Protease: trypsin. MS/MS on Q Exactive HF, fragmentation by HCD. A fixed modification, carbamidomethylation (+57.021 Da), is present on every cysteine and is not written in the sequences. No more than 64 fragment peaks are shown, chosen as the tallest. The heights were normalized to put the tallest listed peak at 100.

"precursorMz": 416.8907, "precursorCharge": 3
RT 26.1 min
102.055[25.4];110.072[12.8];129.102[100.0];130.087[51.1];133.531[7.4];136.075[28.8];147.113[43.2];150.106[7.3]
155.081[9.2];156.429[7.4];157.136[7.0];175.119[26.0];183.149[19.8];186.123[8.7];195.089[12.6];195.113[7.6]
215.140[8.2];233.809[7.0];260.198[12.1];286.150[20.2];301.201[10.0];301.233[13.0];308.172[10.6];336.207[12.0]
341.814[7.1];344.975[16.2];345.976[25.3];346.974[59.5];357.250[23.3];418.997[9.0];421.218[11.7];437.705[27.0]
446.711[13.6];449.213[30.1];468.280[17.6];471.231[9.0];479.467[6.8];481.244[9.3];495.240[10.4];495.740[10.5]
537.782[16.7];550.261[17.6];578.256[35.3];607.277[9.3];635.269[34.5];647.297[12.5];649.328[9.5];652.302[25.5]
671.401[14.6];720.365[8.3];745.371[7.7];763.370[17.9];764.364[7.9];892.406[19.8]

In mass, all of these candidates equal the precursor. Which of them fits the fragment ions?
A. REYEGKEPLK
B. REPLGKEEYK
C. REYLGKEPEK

(A)

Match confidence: confident, 99%
Explained peaks: imm. E = 102.06, y1-H2O = 129.10, y1-NH3 = 130.09, imm. Y = 136.08, y1 = 147.11, internal-GK = 186.12, y2 = 260.20, b2 = 286.15, y6++ = 336.21, y3 = 357.25, a3 = 421.22, b7-H2O++ = 437.71, b7++ = 446.71, b3 = 449.21, y4-H2O = 468.28, b8++ = 495.24, b8++ iso1 = 495.74, a4 = 550.26, b4 = 578.26, y6 = 671.40, b6 = 763.37, b7 = 892.41